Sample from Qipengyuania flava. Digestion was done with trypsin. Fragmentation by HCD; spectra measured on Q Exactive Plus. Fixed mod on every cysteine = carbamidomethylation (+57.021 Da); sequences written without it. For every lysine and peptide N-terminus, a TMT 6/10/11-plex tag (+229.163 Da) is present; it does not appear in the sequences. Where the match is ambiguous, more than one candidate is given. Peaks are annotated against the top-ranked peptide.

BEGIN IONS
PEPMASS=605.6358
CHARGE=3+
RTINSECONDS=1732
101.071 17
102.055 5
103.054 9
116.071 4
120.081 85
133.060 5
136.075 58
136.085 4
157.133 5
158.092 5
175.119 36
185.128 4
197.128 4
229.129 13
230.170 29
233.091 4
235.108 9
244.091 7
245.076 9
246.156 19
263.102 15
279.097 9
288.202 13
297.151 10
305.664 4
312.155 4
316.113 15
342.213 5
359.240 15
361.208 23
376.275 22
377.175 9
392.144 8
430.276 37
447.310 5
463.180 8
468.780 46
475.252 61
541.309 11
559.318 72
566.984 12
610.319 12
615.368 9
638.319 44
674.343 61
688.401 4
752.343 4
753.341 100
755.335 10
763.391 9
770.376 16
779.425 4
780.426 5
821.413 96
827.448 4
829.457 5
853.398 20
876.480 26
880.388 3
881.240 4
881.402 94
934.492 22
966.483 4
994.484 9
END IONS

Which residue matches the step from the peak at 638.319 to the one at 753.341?
The match is aspartate (D): gap 115.022, residue mass 115.027.

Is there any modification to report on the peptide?
The answer is no.

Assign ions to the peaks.
175.119: y1, 246.156: y2, 359.240: y3, 430.276: y4, 559.318: y5, 674.343: y6, 821.413: y7, 934.492: y8, 361.208: b1, 475.252: b2, 638.319: b3, 753.341: b4, 881.402: b5, 994.484: b6, 158.092: y1-NH3, 229.129: y2-NH3, 342.213: y3-NH3, 541.309: y5-H2O, 610.319: a3, 966.483: a6, 157.133: int(AI-CO), 185.128: int(AI), 235.108: int(FD-CO), 244.091: int(DQ), 245.076: int(DE), 263.102: int(FD), 279.097: int(YD), 316.113: int(DEA), 392.144: int(FDE), 463.180: int(FDEA), 101.071: imm Q, 102.055: imm E, 120.081: imm F, 136.075: imm Y, 230.170: tag ion

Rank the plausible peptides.
MNYDQIFDEAIAR (0.99)